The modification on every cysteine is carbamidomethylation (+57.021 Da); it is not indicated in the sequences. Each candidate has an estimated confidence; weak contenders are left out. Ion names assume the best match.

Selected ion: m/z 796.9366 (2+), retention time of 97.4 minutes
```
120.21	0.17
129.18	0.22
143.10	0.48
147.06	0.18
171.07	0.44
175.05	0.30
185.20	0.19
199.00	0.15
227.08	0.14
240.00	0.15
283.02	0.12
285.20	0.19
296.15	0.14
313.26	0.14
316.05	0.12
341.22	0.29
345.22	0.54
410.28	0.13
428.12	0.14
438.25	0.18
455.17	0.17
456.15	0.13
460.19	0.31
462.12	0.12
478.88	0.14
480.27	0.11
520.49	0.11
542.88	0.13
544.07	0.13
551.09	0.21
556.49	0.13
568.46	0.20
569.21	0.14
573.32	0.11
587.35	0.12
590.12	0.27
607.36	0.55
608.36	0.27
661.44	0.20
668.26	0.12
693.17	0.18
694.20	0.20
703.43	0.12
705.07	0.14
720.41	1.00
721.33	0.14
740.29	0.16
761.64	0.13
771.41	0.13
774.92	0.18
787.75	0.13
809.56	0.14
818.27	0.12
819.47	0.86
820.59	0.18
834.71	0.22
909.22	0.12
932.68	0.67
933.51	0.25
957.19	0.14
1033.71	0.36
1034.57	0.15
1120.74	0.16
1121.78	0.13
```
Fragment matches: {"imm. F": 120.21, "a2": 143.10, "b2": 171.07, "y1": 175.05, "b3-H2O": 240.00, "b4-H2O": 341.22, "y3": 345.22, "y7 2+": 410.28, "b5-H2O": 455.17, "y4": 460.19, "y5": 607.36, "y5 isotope": 608.36, "b7": 661.44, "y6": 720.41, "y6 isotope": 721.33, "y7": 819.47, "y7 isotope": 820.59, "y8": 932.68, "y8 isotope": 933.51, "y9": 1033.71, "y9 isotope": 1034.57, "y10": 1120.74, "y10 isotope": 1121.78}
Suggested sequence: GLSTNSTLVLFDGLR (almost certain, 99%)
Chemical formula: C70H117N19O23; Mass error: +1.1 ppm; Explained intensity: 56%; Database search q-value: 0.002; Residues the ladder does not order: G1-L2, S3-N5, G13-L14

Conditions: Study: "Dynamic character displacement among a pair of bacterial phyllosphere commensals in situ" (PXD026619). The study's record names Rhizobium sp. Leaf68 and Sphingomonas sp. Leaf257. Proteolytic enzyme: trypsin. MS instrument: Orbitrap Fusion | fragmentation: HCD. MS2 resolution: low (0.5 m/z tolerance).